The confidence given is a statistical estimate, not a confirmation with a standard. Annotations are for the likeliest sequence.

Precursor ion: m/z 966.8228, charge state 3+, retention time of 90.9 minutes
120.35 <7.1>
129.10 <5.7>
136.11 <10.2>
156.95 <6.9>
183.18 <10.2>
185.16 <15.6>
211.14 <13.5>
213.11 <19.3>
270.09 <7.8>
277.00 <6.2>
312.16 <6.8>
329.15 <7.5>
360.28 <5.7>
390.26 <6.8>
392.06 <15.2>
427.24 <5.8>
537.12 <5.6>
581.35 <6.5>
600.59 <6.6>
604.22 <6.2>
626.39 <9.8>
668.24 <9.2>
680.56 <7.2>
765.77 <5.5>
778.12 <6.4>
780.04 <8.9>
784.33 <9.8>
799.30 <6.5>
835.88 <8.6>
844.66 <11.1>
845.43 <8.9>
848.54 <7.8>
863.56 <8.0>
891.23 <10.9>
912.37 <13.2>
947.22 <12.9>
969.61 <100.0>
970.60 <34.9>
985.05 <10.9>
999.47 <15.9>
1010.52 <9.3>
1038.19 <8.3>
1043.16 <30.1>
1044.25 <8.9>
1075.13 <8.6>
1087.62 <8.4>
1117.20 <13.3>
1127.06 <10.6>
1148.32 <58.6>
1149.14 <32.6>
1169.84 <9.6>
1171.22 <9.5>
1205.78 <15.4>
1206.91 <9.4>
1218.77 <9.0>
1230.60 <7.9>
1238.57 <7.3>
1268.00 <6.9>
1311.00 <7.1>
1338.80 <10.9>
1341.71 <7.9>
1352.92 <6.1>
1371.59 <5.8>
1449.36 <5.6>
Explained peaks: 136.11 -> immonium Y | 156.95 -> y1-H2O+ | 185.16 -> a2+ | 213.11 -> b2+ | 360.28 -> b3+ | 604.22 -> b5+ | 626.39 -> y6+ | 784.33 -> y8+ | 912.37 -> y9+ or b16++ | 969.61 -> y18++ | 985.05 -> b17-H2O++ | 1043.16 -> y19++ | 1148.32 -> y21++ | 1205.78 -> y22++ | 1230.60 -> b11+ | 1238.57 -> y11+
Ranked matches:
* VLFEDPLFPATDDSLYYKGTPGPTVR	highly likely
Modifications: none; Molecular formula: C135H200N30O41; Calculated mass: 2897.4487 Da; Bonds covered: 10 of 25; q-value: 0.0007

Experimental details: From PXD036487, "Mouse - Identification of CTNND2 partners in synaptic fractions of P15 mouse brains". The sample material stems from Mus musculus. Sample details: strain: Swiss; material: brain synaptic membrane fraction; time: postnatal day 15. The digesting enzyme was trypsin. The instrument was Orbitrap Fusion, and the fragmentation method was HCD. Fragment tolerance: 0.5 m/z.